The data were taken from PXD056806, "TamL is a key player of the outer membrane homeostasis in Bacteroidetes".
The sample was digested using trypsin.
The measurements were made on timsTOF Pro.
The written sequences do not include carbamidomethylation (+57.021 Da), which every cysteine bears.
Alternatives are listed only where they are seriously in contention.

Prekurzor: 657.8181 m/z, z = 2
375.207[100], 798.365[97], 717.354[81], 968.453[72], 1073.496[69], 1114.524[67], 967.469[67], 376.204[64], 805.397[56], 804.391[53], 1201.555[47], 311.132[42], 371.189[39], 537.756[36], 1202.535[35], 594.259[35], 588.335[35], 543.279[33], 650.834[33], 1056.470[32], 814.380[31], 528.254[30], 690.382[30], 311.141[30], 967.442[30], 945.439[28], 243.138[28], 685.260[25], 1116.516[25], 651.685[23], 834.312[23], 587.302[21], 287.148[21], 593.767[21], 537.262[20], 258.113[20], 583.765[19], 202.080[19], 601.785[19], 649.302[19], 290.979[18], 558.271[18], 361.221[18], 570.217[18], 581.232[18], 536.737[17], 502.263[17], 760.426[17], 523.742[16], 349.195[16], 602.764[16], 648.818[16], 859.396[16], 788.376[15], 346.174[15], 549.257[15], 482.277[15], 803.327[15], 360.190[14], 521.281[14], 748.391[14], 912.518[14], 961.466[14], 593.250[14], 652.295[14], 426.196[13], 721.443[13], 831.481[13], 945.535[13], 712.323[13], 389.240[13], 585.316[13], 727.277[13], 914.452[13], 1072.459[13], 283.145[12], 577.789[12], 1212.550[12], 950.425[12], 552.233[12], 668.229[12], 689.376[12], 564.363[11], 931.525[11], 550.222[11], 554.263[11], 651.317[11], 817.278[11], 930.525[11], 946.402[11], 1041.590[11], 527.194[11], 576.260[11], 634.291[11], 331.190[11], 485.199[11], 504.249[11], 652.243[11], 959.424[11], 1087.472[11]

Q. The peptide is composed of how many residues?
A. Residue count: 11.

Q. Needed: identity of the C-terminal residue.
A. That is lysine (K).

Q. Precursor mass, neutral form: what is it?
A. 1313.622 Da, where the mass equals 2 times (m/z − 1.00728).

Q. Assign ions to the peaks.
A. y(3) +PMK at 375.21, y(6) +NDL at 717.35, y(7) +S at 804.39, y(8) +Y at 967.44, y(9) +F at 1114.52, y(10) +S at 1201.56, b(6) at 712.32, y(5)-H2O at 585.32, y(8)-NH3 at 950.43, y(9)-NH3^2 at 549.26, p-H2O^2 at 648.82, p-NH3^2 at 649.30

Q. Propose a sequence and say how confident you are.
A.
* LSFYSNDLPMK | 0.90